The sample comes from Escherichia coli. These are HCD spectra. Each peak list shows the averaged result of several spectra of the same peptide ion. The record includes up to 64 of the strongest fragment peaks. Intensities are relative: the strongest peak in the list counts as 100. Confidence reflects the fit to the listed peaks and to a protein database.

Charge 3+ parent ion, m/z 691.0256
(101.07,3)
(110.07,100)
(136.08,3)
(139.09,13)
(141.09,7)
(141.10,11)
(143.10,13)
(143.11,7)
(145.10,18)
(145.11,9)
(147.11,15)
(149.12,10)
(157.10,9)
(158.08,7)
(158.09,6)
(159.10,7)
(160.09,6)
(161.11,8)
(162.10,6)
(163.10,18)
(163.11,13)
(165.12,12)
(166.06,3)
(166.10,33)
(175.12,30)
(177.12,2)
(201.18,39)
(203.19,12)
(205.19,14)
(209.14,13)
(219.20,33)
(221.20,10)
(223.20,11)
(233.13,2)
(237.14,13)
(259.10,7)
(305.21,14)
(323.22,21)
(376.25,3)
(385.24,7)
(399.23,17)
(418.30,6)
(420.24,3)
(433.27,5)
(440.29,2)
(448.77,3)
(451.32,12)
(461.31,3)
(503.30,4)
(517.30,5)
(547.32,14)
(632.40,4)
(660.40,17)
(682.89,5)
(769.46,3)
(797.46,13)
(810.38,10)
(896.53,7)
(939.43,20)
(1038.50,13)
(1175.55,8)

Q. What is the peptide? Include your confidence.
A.
* [iTRAQ8plex]-QNLHVHVEASGEQYR | firm

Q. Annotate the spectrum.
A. y1 at 175.12, y7 at 810.38, y8 at 939.43, y9 at 1038.50, y10 at 1175.55, b1 at 433.27, b2 at 547.32, b3 at 660.40, b4 at 797.46, b4^2 at 399.23, b5 at 896.53, b5^2 at 448.77, b6^2 at 517.30, y1-NH3 at 158.09, a3 at 632.40, a4 at 769.46, Imm-Q at 101.07, Imm-H at 110.07, Imm-Y at 136.08, tag ion at 305.21

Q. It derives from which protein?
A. ATP-dependent 6-phosphofructokinase isozyme 2 (pfkB, P06999), residues 91 to 105.

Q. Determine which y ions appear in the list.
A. y1, y7, y8, y9 and y10.